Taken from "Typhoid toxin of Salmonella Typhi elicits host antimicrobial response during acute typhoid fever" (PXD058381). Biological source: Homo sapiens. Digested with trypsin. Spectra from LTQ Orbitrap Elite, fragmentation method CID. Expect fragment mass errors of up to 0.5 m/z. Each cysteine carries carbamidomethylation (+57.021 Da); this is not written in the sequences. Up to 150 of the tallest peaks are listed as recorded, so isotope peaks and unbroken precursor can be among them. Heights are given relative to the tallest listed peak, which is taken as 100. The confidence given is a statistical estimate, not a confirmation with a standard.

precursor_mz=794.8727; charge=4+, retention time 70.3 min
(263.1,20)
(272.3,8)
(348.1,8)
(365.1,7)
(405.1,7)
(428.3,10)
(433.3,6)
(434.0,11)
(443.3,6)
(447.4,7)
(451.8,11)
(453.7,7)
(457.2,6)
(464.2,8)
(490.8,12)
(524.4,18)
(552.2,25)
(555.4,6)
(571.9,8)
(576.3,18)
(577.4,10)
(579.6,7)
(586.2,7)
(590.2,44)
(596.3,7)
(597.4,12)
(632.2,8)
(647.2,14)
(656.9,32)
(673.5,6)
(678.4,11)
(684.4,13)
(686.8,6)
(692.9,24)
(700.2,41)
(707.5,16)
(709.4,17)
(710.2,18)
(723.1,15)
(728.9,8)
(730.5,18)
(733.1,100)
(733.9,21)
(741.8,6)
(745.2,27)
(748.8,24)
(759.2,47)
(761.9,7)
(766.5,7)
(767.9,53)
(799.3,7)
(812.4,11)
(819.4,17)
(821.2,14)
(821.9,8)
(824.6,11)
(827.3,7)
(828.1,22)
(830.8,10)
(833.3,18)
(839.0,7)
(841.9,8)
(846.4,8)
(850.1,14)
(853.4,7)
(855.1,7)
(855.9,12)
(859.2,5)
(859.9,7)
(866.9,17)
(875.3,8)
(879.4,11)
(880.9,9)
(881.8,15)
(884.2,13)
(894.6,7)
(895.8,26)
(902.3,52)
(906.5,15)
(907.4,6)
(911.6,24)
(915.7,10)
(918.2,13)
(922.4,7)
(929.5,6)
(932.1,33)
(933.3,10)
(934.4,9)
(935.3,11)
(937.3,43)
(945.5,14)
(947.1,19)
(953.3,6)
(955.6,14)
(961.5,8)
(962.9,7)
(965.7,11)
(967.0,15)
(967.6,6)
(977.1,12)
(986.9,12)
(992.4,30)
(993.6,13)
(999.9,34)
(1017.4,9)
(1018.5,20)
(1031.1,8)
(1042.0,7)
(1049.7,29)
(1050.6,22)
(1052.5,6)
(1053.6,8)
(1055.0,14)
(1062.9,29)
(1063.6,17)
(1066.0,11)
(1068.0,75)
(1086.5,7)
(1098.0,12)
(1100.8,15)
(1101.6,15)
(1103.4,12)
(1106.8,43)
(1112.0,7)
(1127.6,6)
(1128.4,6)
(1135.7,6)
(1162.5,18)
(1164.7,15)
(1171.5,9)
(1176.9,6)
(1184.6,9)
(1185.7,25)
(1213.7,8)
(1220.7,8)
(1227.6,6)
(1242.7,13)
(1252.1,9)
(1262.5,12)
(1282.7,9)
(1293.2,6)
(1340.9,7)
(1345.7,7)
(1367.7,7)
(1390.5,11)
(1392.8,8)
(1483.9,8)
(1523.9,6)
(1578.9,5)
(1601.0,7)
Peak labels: y3 +YWR = 524.4, y6 +GTH = 819.4, y7 +S = 906.5, y7^2+ = 453.7, y12^2+ = 730.5, y13^2+ +G = 759.2, y14^2+ +H = 827.3, y17^2+ +S(fo)DN = 999.9, y19^2+ +LT = 1106.8, y21^2+ +SA = 1185.7, b8 = 894.6, b14 = 1523.9, b15^2+ +H = 830.8, b18^2+ +GAT = 945.5, b20^2+ +YA = 1062.9, b4-18 = 464.2, y15^3+ or b11^2+ = 590.2, y7 13C = 907.4
Shortlist: {"CSPHLVLSALTS(fo)DNHGATYAFSGTHYWR": "tentative, 55%", "(fo)-CSPHLVLSALTSDNHGATYAFSGTHYWR": "doubtful, 10%", "CSPHLVLS(fo)ALTSDNHGATYAFSGTHYWR": "doubtful, 5%", "anything else": "doubtful, 30%"}
These differ only in where the modification sits.
Precursor neutral mass: 3175.462 Da